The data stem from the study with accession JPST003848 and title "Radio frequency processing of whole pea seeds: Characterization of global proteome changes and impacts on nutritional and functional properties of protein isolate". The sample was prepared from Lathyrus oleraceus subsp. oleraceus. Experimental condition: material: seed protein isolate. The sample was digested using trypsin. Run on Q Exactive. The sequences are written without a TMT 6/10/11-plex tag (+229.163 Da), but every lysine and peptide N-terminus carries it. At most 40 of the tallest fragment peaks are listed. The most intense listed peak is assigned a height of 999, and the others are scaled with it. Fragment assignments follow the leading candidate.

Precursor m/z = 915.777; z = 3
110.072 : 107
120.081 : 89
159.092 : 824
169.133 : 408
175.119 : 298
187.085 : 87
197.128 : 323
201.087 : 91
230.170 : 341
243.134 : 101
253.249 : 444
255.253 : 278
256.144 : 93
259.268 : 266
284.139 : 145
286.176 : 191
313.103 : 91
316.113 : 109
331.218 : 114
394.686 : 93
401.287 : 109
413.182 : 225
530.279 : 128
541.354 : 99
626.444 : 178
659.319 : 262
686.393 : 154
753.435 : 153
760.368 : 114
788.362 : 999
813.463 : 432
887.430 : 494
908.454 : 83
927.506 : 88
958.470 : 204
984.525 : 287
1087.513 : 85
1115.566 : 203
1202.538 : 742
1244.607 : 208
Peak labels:
* 175.12 = y1 +R
* 401.29 = y3 +II
* 813.46 = y6 +PWE
* 927.51 = y7 +N
* 984.53 = y8 +G
* 1115.57 = y9 +M
* 1244.61 = y10 +E
* 530.28 = b3 +DGQ
* 659.32 = b4 +E
* 788.36 = b5 +E
* 887.43 = b6 +V
* 958.47 = b7 +A
* 1087.51 = b8 +E
* 1202.54 = b9 +D
* 760.37 = a5
* 201.09 = internal AE
* 243.13 = internal LE
* 256.14 = internal PW-CO
* 284.14 = internal PW
* 316.11 = internal AED
* 413.18 = internal PWE
* 159.09 = W immonium
* 230.17 = cleaved tag
Interpretation: DGQEEVAEDWLEMGNPWEIIR
How sure: 99%
Other candidates: nothing close
Formula: C118[13C]4H182N29[15N]O40S | Monoisotopic mass: 2744.2955 Da | Cleavages seen: 14 of 20 | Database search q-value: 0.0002 | Protein match: Alpha-1,4 glucan phosphorylase (KIW84_011729, A0A9D5BFS4) | Stretches of unproven order: D1-Q3, W10-L11, P16-E18